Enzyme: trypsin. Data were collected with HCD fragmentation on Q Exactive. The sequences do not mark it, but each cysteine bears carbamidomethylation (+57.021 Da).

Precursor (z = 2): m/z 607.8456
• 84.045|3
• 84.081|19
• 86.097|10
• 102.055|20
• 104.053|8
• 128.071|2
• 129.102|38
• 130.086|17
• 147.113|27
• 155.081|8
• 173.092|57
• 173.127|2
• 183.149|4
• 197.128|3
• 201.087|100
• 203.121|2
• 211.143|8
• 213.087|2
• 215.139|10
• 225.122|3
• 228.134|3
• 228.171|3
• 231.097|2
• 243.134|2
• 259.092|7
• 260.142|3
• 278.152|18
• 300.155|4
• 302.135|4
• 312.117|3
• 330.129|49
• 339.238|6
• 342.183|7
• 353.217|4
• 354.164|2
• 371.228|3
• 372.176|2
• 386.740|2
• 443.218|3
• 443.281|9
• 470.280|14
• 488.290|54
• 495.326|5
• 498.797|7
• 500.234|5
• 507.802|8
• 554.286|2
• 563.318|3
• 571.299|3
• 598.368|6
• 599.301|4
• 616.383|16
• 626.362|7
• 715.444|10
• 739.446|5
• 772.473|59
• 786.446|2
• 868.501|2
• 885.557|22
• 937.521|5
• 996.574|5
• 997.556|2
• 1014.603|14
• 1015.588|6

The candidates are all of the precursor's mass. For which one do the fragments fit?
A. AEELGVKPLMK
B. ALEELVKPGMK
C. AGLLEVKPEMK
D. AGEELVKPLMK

Answer: A (AEELGVKPLMK).

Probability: 0.99
Labelled peaks:
m/z 84.045: imm E-18
m/z 84.081: imm K-17
m/z 86.097: imm L/I
m/z 102.055: imm E
m/z 104.053: imm M
m/z 129.102: y1-18
m/z 130.086: y1-17
m/z 147.113: y1
m/z 173.092: a2
m/z 183.149: int PL-28
m/z 201.087: b2
m/z 211.143: int PL
m/z 215.139: int EL-28
m/z 225.122: int EL-18
m/z 228.171: int VK
m/z 231.097: int EE-28
m/z 243.134: int EL
m/z 259.092: int EE
m/z 260.142: y2-18
m/z 278.152: y2
m/z 300.155: int ELG
m/z 302.135: a3
m/z 312.117: b3-18
m/z 330.129: b3
m/z 339.238: int KPL
m/z 342.183: int PLM
m/z 354.164: int EEL-18
m/z 372.176: int EEL
m/z 386.740: y7(2+)
m/z 443.281: y8(2+)
m/z 470.280: y4-18
m/z 488.290: y4
m/z 498.797: y9-18(2+)
m/z 500.234: b5
m/z 507.802: y9(2+)
m/z 563.318: y10-18(2+)
m/z 599.301: b6
m/z 616.383: y5
m/z 715.444: y6
m/z 772.473: y7
m/z 885.557: y8
m/z 1014.603: y9